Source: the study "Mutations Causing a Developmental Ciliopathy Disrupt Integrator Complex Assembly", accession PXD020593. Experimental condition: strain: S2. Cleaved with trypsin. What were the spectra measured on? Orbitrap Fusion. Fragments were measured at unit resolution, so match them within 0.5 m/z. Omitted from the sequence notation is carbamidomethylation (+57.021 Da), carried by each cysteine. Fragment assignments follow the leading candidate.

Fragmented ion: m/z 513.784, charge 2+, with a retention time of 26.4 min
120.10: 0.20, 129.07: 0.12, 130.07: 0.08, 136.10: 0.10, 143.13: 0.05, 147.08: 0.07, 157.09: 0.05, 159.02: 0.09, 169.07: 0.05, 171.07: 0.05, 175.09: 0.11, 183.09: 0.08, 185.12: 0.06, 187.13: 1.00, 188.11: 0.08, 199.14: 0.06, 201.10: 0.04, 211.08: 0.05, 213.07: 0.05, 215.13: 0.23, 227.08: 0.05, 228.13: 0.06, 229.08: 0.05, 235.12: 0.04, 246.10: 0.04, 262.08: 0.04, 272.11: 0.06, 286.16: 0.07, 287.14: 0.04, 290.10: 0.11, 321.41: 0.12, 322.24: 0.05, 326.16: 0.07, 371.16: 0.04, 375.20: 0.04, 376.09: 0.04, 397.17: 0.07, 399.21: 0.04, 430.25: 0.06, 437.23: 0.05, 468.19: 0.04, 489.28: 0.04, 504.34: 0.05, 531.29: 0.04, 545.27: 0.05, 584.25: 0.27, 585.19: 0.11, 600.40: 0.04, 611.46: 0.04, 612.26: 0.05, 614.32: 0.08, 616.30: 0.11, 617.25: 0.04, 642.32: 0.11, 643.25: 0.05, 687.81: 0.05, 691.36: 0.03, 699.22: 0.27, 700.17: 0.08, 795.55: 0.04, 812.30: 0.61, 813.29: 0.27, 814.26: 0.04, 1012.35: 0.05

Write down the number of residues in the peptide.
8 residues long.

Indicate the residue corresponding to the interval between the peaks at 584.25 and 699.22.
Between the peaks lies a gap of 114.97, matching aspartate (D), for which the residue mass is 115.03.

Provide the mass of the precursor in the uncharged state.
M = (m/z − 1.00728) × 2 = 1025.553 Da.

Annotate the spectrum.
175.09 y1 | 437.23 y3 | 584.25 y4 | 699.22 y5 | 812.30 y6 | 215.13 b2 | 157.09 y1-18 | 187.13 a2 | 120.10 F immonium | 136.10 Y immonium | 585.19 y4 isotope | 700.17 y5 isotope | 813.29 y6 isotope

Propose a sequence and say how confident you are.
- TIIDFVYR (0.99)